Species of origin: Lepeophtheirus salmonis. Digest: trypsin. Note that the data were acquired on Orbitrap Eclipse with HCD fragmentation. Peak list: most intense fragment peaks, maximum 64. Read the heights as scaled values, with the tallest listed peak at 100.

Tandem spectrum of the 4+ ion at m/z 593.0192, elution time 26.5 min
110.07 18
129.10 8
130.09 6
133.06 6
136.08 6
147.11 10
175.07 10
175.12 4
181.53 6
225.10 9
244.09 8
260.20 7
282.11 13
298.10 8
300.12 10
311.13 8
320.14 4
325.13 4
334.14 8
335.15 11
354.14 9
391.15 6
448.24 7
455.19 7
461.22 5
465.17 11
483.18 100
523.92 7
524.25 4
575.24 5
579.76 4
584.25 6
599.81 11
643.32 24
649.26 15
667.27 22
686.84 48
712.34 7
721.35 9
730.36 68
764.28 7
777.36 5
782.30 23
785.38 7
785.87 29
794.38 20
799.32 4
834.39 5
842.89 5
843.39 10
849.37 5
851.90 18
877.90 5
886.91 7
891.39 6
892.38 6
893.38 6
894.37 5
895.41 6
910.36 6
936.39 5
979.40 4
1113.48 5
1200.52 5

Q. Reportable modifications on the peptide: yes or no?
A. None.

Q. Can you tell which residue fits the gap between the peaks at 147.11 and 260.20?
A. Gap of 113.09 observed, consistent with residue mass 113.08 for leucine or isoleucine (L/I).

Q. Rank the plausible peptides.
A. HSEEPSDQSSSYRPEEYTIK 99%

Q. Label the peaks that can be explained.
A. 147.11 (y_1+ +K), 260.20 (y_2+ +I), 599.81 (y_9++), 643.32 (y_10++ +S), 686.84 (y_11++ +S), 730.36 (y_12++ +S), 794.38 (y_13++ +Q), 851.90 (y_14++ +D), 895.41 (y_15++ +S), 225.10 (b_2+ +HS), 354.14 (b_3+ +E), 483.18 (b_4+ +E), 667.27 (b_6+ +PS), 334.14 (b_6++), 782.30 (b_7+ +D), 910.36 (b_8+ +Q), 129.10 (y_1-H2O+), 130.09 (y_1-NH3+), 721.35 (y_12-H2O++), 785.38 (y_13-H2O++), 785.87 (y_13-NH3++), 842.89 (y_14-H2O++), 843.39 (y_14-NH3++), 886.91 (y_15-NH3++), 465.17 (b_4-H2O+), 649.26 (b_6-H2O+), 325.13 (b_6-H2O++), 764.28 (b_7-H2O+), 455.19 (a_4+), 175.07 (int SS), 244.09 (int DQ), 282.11 (int PSD-H2O), 300.12 (int PSD), 110.07 (imm. H), 136.08 (imm. Y)

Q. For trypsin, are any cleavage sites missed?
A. Missed sites: 0.

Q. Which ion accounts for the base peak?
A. At m/z 483.18 the ion is b_4+, which denotes the first 4 residues (HSEE), charge 1+.

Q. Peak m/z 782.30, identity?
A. That peak, m/z 782.30, is b_7+: the first 7 residues (HSEEPSD), charge 1+.

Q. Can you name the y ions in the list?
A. y1, y2, y9, y10, y11, y12, y13, y14 and y15.